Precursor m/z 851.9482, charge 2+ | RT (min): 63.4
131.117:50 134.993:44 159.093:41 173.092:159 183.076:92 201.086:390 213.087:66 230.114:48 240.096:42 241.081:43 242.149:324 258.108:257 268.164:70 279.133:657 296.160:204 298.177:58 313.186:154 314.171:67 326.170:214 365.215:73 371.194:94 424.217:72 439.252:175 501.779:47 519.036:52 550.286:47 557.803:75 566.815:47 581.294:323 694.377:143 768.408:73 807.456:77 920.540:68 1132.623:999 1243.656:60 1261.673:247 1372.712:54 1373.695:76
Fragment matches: y3+ +FAK = 365.22; y5+ +TD = 581.29; y6+ +I = 694.38; y7+ +L = 807.46; y8+ +I = 920.54; y10+ +PD = 1132.62; y10++ = 566.82; y11+ +E = 1261.67; b2+ +EA = 201.09; b3+ +L = 314.17; y10-H2O++ = 557.80; y11-H2O+ = 1243.66; y12-NH3+ = 1372.71; b2-H2O+ = 183.08; b3-H2O+ = 296.16; b4-H2O+ = 424.22; a2+ = 173.09; int PD = 213.09; int QE-CO = 230.11; int QE-H2O = 240.10; int LQ = 242.15; int QE = 258.11; int ALQ = 313.19; int PDI = 326.17; int LQE = 371.19; int PDIL = 439.25
Call: EALQEPDILITDFAK
Match confidence: 0.99
Close rivals: n/a
Mods: none
Mass error: -0.4 ppm
Bonds covered: 9 of 14
Precursor neutral mass: 1701.882 Da
Stretches of unproven order: E1-A2, P6-D7, T11-D12, F13-K15

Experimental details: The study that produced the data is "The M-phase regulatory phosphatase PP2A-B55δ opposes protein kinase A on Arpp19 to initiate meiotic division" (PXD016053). The origin of the sample is Xenopus laevis. Proteins trypsin-digested overnight, desalted on ZipTip C18; nanoLC (50 cm PepMap C18, 98 min gradient) on Q Exactive Plus, full scan 70,000 resolution, HCD Top20 data-dependent MS/MS. Cleaved with trypsin. MS instrument: Q Exactive Plus.